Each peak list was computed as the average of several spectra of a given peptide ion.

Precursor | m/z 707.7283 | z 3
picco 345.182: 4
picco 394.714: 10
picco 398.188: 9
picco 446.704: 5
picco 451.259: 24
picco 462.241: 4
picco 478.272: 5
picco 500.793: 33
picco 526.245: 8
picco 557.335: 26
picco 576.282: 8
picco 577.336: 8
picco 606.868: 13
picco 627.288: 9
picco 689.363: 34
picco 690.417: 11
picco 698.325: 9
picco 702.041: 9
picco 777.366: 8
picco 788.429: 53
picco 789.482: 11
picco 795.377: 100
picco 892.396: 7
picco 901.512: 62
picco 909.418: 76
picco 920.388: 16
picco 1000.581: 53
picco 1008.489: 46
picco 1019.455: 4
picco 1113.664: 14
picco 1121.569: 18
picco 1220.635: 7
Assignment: NPHINLVLVLVNPATSYEK
Reliability: confident
Formula: C97H157N25O28 | Calculated monoisotopic mass: 2120.1630 Da | Order not fixed by the main ion series: N1-I4, S16-K19
Fragment assignments:
795.38,y7
909.42,y8
901.51,b8
1000.58,b9
788.43,b7
1008.49,y9
689.36,b6
500.79,b9^2+
557.34,b10^2+
451.26,b8^2+
1121.57,y10
1113.66,b10
606.87,b11^2+
394.71,b7^2+
698.33,y6
627.29,y5
702.04,p-17^3+
398.19,y7^2+
576.28,b5
526.25,y4
777.37,y7-18
1220.64,y11
892.40,y8-17
478.27,internal HINL
446.70,y8-17^2+
462.24,b4
345.18,b6^2+

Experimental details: organism=Zea mays. Peptides were fragmented with CID.